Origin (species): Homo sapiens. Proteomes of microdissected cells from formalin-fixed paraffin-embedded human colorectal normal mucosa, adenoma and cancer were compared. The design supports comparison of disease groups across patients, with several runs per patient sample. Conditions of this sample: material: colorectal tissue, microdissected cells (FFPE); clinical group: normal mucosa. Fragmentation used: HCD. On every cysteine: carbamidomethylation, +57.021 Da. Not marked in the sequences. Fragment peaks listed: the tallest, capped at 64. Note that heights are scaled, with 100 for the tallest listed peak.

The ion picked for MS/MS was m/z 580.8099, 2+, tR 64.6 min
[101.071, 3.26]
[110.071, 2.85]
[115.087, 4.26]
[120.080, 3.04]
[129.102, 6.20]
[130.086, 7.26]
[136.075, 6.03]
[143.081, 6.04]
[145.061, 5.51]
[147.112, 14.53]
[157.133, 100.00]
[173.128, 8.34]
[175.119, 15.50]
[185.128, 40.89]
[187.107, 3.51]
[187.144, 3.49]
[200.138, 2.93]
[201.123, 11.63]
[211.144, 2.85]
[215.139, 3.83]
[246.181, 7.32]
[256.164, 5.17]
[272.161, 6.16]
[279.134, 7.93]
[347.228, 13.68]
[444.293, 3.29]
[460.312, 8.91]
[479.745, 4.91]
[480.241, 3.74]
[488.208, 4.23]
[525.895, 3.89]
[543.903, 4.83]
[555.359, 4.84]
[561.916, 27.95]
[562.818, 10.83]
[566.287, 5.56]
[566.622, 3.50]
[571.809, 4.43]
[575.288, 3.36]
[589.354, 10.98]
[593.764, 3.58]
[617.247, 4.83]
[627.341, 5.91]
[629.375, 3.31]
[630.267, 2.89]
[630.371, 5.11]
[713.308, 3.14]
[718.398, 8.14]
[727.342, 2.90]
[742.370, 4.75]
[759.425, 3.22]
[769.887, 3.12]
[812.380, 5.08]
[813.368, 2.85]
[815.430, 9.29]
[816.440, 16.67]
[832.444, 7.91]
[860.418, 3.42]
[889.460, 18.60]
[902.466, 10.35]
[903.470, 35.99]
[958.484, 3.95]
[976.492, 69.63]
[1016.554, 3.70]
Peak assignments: 129.102 y1-H2O, 130.086 y1-NH3, 145.061 SG internal, 147.112 y1, 157.133 a2, 173.128 LS-CO internal, 185.128 b2, 187.144 LT-CO internal, 201.123 LS internal, 215.139 LT internal, 246.181 y2, 272.161 b3, 347.228 y3, 460.312 y4, 479.745 y9-H2O++, 480.241 y9-NH3++, 571.809 precursor-H2O++, 589.354 y5, 718.398 y6, 832.444 y7, 889.460 y8, 958.484 y9-H2O, 976.492 y9
Shortlist:
#1 ALSGNEELTVK: secure
Mods: none
Formula: C49H85N13O19
Mass error: -2.8 ppm
Intensity explained: 58%
Source protein: Endoplasmin (HSP90B1, P14625)
Position in protein: 125-135
Taxon: Homo sapiens
Order not shown by the fragments: A1-L2